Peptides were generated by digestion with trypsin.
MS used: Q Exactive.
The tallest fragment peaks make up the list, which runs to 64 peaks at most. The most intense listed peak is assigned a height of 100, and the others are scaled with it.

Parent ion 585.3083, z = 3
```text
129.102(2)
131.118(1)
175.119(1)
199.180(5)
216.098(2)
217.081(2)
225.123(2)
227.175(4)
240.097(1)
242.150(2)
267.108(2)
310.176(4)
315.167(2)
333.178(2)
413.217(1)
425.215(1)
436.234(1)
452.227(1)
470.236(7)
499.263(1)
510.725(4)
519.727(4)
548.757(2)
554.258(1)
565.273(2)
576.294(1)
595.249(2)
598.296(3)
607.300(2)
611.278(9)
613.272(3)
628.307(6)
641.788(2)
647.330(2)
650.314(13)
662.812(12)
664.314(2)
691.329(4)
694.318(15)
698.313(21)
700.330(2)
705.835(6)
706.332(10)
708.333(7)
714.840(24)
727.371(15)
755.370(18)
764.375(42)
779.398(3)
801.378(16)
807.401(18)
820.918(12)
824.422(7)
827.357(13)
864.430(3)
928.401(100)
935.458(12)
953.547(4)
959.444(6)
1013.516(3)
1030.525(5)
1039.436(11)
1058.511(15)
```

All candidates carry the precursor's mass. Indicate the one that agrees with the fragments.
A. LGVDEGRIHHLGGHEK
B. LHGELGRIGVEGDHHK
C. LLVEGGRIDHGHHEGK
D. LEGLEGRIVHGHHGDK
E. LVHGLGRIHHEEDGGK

Pick C, LLVEGGRIDHGHHEGK. b and y ion matches: 4 for A, 1 for B, 11 for C, 1 for D and 1 for E.

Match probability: 99%
Peaks accounted for:
  129.10 y1-H2O
  199.18 a2
  227.18 b2
  315.17 y3-H2O
  333.18 y3
  452.23 y4-H2O
  470.24 y4
  607.30 y5
  650.31 y12++
  664.31 y6
  705.84 y13-H2O++
  706.33 y13-NH3++
  714.84 y13++
  755.37 y14-H2O++
  764.38 y14++
  801.38 y7
  820.92 y15++
  953.55 b9